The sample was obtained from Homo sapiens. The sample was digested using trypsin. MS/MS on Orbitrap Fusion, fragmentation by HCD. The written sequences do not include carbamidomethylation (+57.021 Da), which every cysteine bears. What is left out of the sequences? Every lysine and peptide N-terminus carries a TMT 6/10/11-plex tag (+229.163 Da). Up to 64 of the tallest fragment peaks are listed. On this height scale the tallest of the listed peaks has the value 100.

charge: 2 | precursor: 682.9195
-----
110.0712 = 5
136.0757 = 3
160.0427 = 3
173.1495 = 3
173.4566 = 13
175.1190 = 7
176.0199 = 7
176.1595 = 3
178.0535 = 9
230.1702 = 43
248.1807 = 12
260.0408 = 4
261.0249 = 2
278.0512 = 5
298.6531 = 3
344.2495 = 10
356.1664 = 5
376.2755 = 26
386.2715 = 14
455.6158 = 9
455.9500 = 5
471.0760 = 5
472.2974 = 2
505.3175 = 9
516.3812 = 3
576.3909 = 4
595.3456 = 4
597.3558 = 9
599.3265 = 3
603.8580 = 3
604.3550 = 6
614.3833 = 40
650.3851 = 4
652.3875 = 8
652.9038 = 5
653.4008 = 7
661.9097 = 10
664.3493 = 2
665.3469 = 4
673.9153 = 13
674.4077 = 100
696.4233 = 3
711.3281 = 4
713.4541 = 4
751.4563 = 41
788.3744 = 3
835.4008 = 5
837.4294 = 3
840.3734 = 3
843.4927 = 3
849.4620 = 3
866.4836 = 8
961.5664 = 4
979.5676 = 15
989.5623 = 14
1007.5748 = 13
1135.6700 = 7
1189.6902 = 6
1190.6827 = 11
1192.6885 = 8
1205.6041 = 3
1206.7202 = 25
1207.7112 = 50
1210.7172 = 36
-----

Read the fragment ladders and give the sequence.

For precursor m/z 682.9195 and charge 2+: neutral mass 1363.824 Da.

The y series is read from the C-terminus and starts from water plus a proton (19.018):
y1 376.2755: +357.2577 = K(+229.16)
y2 505.3175: +129.0420 = E
y3 652.3875: +147.0700 = F
y4 751.4563: +99.0688 = V
y5 866.4836: +115.0273 = D
y6 979.5676: +113.0840 = L/I
Going from the last y ion to the whole peptide (MH+): 385.26 = R with the terminal +229.16

b ladder from the N-terminus, baseline proton = 1.007:
b1 386.2715: +385.2642 = R with the terminal +229.16
b3 614.3833: +228.1118 = perhaps D + L/I, or E + V, or M + P (order unknown)
b4 713.4541: +99.0708 = V
b6 989.5623: +276.1082 = perhaps E + F (order unknown)
Subtracting water and the last b ion from MH+: 357.26 = K(+229.16)

The match is the peptide RLDVFEK. Its calculated mass is 1363.823 Da. The ladders do not distinguish L from I.

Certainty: 99%
Peak labels:
674.4077: precursor-NH3^2+
230.1702: whole tag
751.4563: y(4)
614.3833: b(3)
376.2755: y(1)
979.5676: y(6)
989.5623: b(6)
386.2715: b(1)
673.9153: precursor-H2O^2+
597.3558: b(3)-NH3
505.3175: y(2)
866.4836: y(5)
652.3875: y(3)
713.4541: b(4)
961.5664: a(6)
843.4927: b(5)-NH3
696.4233: b(4)-NH3
849.4620: y(5)-NH3